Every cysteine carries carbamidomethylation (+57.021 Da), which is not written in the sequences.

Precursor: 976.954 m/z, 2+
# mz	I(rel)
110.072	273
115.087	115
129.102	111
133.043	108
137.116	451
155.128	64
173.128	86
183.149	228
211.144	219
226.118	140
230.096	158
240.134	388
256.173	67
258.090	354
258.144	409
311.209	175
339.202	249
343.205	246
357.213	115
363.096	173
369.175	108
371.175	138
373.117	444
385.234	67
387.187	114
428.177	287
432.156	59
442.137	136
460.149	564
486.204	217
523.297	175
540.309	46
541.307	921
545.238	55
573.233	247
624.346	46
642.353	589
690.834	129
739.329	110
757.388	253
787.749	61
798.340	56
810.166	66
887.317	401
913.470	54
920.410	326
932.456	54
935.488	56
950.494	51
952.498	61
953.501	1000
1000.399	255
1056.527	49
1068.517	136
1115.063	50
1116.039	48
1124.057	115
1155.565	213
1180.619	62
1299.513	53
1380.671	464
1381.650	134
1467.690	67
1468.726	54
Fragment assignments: 155.128 [y1] | 256.173 [y2] | 343.205 [y3] | 541.307 [y5] | 642.353 [y6] | 757.388 [y7] | 953.501 [y9] | 1068.517 [y10] | 1155.565 [y11] | 1380.671 [y13] | 690.834 [y13++] | 1467.690 [y14] | 920.410 [y17++] | 211.144 [b2] | 371.175 [b3] | 486.204 [b4] | 573.233 [b5] | 798.340 [b7] | 1000.399 [b9] | 137.116 [y1-H2O] | 523.297 [y5-H2O] | 624.346 [y6-H2O] | 935.488 [y9-H2O] | 183.149 [a2] | 545.238 [a5] | 226.118 [internal PQ] | 230.096 [internal PC-CO] | 258.090 [internal PC] | 363.096 [internal CDS] | 373.117 [internal PCD] | 387.187 [internal TPTS] | 428.177 [internal DSPQ] | 460.149 [internal PCDS] | 133.043 [immonium C(cam)]
Rank 1: IPCDSPQSDPVDTPTSTK(+8)
How sure: 0.99
PTMs: a heavy SILAC label on K18
Bond coverage: 14 of 17
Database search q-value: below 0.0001
Residues the ladder does not order: P6-Q7, P10-V11, P14-T15

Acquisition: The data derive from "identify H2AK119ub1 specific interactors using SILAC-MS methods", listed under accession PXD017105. Biological source: Homo sapiens. Experimental condition: strain: HEK293T; material: nuclear extract pull-down; extract: mononucleosome pull-down, in-gel digest; bait: H2AK119ub1 mononucleosome and unmodified H2A mononucleosome mixed. Digested with trypsin. Mass spectrometer: Q Exactive. Fragmentation method: HCD.